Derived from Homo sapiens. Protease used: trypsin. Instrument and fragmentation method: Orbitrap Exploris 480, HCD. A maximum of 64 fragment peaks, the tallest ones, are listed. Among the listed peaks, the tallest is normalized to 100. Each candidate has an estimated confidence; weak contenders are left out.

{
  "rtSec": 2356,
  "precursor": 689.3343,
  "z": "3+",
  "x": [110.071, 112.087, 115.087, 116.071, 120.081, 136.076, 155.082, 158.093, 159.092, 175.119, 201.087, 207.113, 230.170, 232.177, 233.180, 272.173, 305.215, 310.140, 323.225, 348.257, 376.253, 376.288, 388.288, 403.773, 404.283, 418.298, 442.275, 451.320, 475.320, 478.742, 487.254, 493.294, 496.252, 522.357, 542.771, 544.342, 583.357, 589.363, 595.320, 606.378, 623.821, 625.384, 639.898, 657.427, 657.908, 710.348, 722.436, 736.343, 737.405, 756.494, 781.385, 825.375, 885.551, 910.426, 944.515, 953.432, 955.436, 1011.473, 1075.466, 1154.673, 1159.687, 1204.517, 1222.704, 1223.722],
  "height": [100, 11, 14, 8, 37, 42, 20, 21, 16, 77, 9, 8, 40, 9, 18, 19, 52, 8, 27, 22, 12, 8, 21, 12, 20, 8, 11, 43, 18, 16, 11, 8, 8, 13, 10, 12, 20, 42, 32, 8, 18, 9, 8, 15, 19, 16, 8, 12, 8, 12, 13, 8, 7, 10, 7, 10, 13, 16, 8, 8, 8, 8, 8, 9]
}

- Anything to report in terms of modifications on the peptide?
  Yes - a TMTpro tag on the N-terminus.

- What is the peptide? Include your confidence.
  (tmtpro)-WNTRESYDDVSSFR, firm

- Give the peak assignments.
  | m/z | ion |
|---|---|
| 112.087 | R-NH3 immonium |
| 120.081 | F immonium |
| 136.076 | Y immonium |
| 158.093 | y1-NH3 |
| 159.092 | W immonium |
| 175.119 | y1 |
| 305.215 | whole tag |
| 496.252 | y4 |
| 595.320 | y5 |
| 710.348 | y6 |
| 736.343 | b9^2 |
| 825.375 | y7 |
| 1075.466 | y9 |
| 1204.517 | y10 |

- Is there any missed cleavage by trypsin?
  Missed after R4; count 1.

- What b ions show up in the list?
  b9.

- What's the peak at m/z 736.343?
  Identity of m/z 736.343: b9^2 - the first 9 residues (WNTRESYDD), charge 2+.